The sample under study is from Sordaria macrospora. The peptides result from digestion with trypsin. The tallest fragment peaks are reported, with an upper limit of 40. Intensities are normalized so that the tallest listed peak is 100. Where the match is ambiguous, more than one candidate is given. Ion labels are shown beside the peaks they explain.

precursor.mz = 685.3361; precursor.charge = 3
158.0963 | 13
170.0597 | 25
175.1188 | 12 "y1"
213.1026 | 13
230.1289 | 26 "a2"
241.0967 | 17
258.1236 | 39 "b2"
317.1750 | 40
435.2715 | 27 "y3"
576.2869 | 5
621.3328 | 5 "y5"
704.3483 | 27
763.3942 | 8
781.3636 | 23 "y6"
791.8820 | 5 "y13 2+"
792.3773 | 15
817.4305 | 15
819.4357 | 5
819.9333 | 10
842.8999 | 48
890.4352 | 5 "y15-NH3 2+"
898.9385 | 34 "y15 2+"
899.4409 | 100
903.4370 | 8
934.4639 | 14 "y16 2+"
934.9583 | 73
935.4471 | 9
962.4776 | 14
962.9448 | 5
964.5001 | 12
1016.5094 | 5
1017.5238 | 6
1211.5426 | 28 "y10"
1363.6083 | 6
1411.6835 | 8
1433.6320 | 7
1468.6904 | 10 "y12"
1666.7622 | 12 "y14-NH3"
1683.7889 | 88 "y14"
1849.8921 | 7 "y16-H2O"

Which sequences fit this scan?
WAITNTRPAFDC(cam)ADFLR
Assignment confidence: secure